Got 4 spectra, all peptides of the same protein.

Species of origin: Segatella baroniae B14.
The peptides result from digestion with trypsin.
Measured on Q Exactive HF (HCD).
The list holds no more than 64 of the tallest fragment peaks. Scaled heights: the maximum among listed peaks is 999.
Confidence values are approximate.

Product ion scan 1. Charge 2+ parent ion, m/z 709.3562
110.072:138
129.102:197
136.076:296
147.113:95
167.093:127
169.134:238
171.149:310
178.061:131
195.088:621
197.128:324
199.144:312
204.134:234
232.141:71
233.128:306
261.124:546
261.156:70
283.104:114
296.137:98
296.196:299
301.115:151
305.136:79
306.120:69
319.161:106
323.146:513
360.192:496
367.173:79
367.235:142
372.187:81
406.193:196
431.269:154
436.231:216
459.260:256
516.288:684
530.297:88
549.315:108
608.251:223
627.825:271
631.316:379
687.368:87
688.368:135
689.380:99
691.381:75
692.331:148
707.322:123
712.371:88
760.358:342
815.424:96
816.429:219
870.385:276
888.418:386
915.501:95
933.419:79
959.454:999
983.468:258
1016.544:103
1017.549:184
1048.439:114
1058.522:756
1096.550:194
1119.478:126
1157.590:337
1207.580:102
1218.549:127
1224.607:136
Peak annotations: y1 (147.113), y2 (204.134), b2 (195.088), b3 (323.146), b4 (436.231), b5 (549.315), b6 (712.371), y1-18 (129.102), b3-18 (305.136), b3-17 (306.120), a2 (167.093), immonium H (110.072), immonium Y (136.076)
Hits: {"GHQILYVSDSNGK": "very high, 99%"}

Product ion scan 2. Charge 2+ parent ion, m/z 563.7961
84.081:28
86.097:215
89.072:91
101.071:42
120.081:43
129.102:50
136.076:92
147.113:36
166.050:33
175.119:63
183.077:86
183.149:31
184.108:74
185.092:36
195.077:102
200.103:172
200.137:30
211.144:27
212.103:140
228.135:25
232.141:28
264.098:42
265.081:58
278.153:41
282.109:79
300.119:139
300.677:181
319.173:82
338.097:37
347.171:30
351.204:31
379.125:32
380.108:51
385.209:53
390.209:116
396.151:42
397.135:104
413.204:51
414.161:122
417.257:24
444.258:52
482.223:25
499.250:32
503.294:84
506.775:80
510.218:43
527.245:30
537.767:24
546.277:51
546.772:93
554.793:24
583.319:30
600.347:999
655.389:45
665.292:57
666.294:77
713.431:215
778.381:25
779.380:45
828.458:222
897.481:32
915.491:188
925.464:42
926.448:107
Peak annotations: y1 (175.119), y2 (232.141), y3 (319.173), y4 (390.209), y5 (503.294), y6 (600.347), y6^2+ (300.677), y7 (713.431), y8 (828.458), y9 (915.491), y10^2+ (506.775), b2 (212.103), b4 (414.161), b5 (527.245), y6-17 (583.319), y9-18 (897.481), b2-17 (195.077), b3-17 (282.109), b4-18 (396.151), b4-17 (397.135), b5-17 (510.218), a2 (184.108), a5 (499.250), precursor-18^2+ (554.793), int(LP-28) (183.149), int(PS) (185.092), int(LP) (211.144), int(PSD) (300.119), int(PSDL) (413.204), immonium L/I (86.097)
Hits: {"NPSDLPLASGR": "very high, 99%"}

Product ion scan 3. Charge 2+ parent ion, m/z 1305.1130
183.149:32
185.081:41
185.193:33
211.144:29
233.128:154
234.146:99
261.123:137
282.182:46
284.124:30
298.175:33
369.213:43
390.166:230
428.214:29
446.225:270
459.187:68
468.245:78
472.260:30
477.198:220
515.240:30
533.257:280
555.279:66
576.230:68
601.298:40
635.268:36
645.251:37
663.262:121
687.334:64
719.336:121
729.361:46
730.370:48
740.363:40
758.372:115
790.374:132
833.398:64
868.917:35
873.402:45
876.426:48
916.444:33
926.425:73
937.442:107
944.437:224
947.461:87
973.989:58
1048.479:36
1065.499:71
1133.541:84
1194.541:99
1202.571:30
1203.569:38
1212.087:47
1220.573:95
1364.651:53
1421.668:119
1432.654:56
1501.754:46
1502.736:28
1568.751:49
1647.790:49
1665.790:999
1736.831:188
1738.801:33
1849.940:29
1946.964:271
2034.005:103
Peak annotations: y2 (234.146), y4 (446.225), y5 (533.257), y6 (719.336), y7 (790.374), y8 (937.442), y9 (1065.499), y10 (1194.541), y12 (1364.651), y13 (1421.668), y14 (1568.751), y15 (1665.790), y15^2+ (833.398), y16 (1736.831), y16^2+ (868.917), y18 (1946.964), y18^2+ (973.989), y19 (2034.005), y22^2+ (1212.087), b3 (284.124), b5 (576.230), b6 (663.262), b8 (873.402), b9 (944.437), y4-18 (428.214), y9-17 (1048.479), y15-18 (1647.790), y22-17^2+ (1203.569), b6-18 (645.251), b9-18 (926.425), a6 (635.268), a9 (916.444), int(PL-28) (183.149), int(PL) (211.144), int(PY-28) (233.128), int(PY) (261.123), int(PLA) (282.182), int(SPL) (298.175), int(SPLA) (369.213), int(EPY) (390.166), int(PYES) (477.198), int(PFGGIE) (601.298), int(PYESPL) (687.334)
Hits: {"GEPYESPLAPFGGIEQFAWSPDSK": "very high, 99%"}

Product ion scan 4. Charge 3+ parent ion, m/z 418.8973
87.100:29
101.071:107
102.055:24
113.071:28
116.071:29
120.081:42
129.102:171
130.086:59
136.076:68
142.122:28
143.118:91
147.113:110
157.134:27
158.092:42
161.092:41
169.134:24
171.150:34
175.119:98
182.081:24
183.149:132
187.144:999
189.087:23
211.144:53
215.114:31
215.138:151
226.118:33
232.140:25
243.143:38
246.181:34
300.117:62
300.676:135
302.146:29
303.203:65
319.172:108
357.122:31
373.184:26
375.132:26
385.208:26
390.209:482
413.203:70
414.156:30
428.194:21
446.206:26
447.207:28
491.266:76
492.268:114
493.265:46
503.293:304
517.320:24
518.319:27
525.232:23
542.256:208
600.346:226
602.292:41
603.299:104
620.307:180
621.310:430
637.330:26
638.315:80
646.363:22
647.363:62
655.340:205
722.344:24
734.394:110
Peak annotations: y1 (175.119), y2 (232.140), y3 (319.172), y4 (390.209), y5 (503.293), y6 (600.346), y6^2+ (300.676), b2 (243.143), b5 (542.256), b6 (655.340), y1-17 (158.092), y2-17 (215.114), y3-17 (302.146), y4-17 (373.184), b2-17 (226.118), b2-18^2+ (113.071), b5-17 (525.232), b6-18 (637.330), b6-17 (638.315), int(PSD) (300.117), int(PSDL) (413.203)
Hits: {"KNPSDLPLASGR": "very high, 99%"}

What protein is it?
Prolyl oligopeptidase family protein (PBR_2222, D8DWZ4).

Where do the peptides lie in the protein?
GHQILYVSDSNGK (51-63), KNPSDLPLASGR (141-152), NPSDLPLASGR (142-152), GEPYESPLAPFGGIEQFAWSPDSK (191-214).

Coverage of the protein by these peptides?
Coverage = 49/695 residues = 7%.